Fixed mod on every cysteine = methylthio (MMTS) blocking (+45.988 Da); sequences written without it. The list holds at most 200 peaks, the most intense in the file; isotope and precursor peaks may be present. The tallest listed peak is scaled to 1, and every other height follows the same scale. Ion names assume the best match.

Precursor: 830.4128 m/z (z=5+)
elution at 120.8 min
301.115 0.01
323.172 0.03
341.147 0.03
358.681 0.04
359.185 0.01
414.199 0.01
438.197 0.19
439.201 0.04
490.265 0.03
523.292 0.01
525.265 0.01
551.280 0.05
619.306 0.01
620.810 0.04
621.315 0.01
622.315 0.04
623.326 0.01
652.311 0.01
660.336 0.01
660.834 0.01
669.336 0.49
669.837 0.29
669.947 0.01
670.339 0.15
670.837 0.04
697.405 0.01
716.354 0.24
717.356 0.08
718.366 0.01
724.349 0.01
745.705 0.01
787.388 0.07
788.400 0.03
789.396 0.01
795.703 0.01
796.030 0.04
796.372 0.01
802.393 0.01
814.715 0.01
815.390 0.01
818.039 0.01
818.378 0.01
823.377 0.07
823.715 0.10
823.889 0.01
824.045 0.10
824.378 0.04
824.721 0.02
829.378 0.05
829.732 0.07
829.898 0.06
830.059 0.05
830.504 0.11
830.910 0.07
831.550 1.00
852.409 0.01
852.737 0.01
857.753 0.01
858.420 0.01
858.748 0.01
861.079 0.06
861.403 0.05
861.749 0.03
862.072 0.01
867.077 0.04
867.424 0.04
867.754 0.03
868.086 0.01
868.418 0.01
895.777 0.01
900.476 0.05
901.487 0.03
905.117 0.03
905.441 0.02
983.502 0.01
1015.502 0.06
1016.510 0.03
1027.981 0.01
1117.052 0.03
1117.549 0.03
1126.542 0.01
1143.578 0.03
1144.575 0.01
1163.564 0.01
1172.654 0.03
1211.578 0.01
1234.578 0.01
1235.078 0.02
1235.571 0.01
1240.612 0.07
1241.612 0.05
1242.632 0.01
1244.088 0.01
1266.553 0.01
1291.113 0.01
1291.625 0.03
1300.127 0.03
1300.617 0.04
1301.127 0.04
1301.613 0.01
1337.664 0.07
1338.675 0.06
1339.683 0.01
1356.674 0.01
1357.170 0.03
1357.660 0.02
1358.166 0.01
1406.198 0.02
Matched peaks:
669.336	y12++
669.837	y12++ isotope
716.354	y6
438.197	int(PPQD)
670.339	y12++ 2nd isotope
717.356	y6 isotope
1240.612	y11
787.388	y7
1337.664	y12
1338.675	y12 isotope
1015.502	y9
1241.612	y11 isotope
900.476	y8
551.280	int(PPQDL)
439.201	int(PPQD) isotope
622.315	int(PPQDLA)
358.681	y6++
867.077	b25+++
620.810	y11++
670.837	y12++ 3rd isotope
323.172	int(PPQ)
1016.510	y9 isotope
1357.170	b26++ isotope
901.487	y8 isotope
1300.127	b25++
341.147	int(PQD)
490.265	y4
1291.625	b25-NH3++
1143.578	y10
1406.198	b27++
1235.078	b24-NH3++
1357.660	b26++ 2nd isotope
1126.542	y10-NH3
621.315	y11++ isotope
301.115	b3
1163.564	y33+++
1356.674	b26++
1211.578	b11
1027.981	b19++
1291.113	b25-H2O++
1235.571	b24-NH3++ isotope
1339.683	y12 2nd isotope
1144.575	y10 isotope
1234.578	b24-H2O++
414.199	b4
619.306	y5
1358.166	b26++ 3rd isotope
724.349	b13++
795.703	b23+++
660.834	y12-NH3++
525.265	int(PQDLA)
660.336	y12-H2O++
359.185	y6++ isotope
Suggested sequence: NGELVM(+15.99)HVVSEHVENAGVHSGDATLIVPPQDLAPETVDR
Reliability: 0.90
Other contenders: none
Calculated mass: 4147.0280 Da
Precursor error: -0.1 ppm
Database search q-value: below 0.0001
Protein: Multifunctional protein URA2 (URA2, P07259)
Taxon: Saccharomyces cerevisiae

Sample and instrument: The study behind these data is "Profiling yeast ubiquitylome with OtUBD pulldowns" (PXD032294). Organism(s): Saccharomyces cerevisiae. The study tests an affinity resin built from a high-affinity ubiquitin-binding domain (OtUBD) for enriching ubiquitylated proteins from budding yeast lysates. One experiment compares OtUBD resin with a control resin under native and denaturing lysis. A second compares OtUBD-enriched ubiquitylomes of wild-type yeast with E3 ligase deletion strains (bre1Δ, pib1Δ) by label-free quantitation. Experimental condition: material: whole cell lysate, affinity pulldown eluate; medium: YPD; time: mid-exponential phase. Enzyme: trypsin. Instrument for these spectra: Q Exactive.